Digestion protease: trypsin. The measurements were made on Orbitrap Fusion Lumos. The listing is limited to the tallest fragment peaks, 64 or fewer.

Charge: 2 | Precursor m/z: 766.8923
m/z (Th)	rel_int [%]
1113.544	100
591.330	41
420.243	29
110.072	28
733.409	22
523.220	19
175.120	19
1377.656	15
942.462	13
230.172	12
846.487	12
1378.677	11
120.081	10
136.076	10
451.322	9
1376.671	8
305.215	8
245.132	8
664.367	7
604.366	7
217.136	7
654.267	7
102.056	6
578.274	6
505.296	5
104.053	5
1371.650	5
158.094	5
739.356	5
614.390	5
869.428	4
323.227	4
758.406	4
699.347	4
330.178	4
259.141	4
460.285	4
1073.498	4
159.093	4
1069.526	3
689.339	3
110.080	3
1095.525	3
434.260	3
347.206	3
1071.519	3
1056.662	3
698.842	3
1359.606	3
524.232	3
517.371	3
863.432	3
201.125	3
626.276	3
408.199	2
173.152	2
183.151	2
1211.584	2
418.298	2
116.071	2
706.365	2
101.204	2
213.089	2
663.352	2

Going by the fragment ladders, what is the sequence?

Precursor neutral mass is 1531.770 Da (m/z 766.8923, charge state 2+).

In the y series, reading runs from the C-terminus and begins at water plus a proton (19.018):
y1 175.120: +156.102 = R
y3 347.206: +172.086 = possibly A + T
y4 460.285: +113.079 = L/I
y5 591.330: +131.045 = M
y6 706.365: +115.035 = D
y7 869.428: +163.063 = Y
y9 1113.544: +244.116 = possibly F + P, or L/I + M
Gap between the last y ion and the whole peptide (MH+): 419.23 = D with the terminal +304.21

b ladder as read from the N-terminus, with a proton (1.007) as the base:
b1 420.243: +419.236 = D with the terminal +304.21
b3 664.367: +244.124 = possibly F + P, or L/I + M
b5 942.462: +278.095 = possibly D + Y, or F + M, or M + M(+15.99)
b6 1073.498: +131.036 = M

From these steps alone: (tmtpro)-D[244.124]YDML[172.086]R. Read L as L or I.

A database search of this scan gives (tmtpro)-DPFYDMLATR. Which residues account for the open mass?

PF accounts for the 244.124 gap (calc. 244.121).
AT accounts for the 172.086 gap (calc. 172.085).
Whole peptide: calculated 1531.767 Da, measured 1531.770.

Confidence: high
Assignments: 104.05 immonium M; 120.08 immonium F; 136.08 immonium Y; 158.09 y1-NH3+; 175.12 y1+; 217.14 internal PF-CO; 245.13 internal PF; 259.14 y2-NH3+; 305.22 intact tag; 330.18 y3-NH3+; 347.21 y3+; 420.24 b1+; 460.29 y4+; 523.22 internal PFYD; 591.33 y5+; 654.27 internal PFYDM; 664.37 b3+; 689.34 y6-NH3+; 706.37 y6+; 869.43 y7+; 942.46 b5+; 1073.50 b6+; 1095.53 y9-H2O+; 1113.54 y9+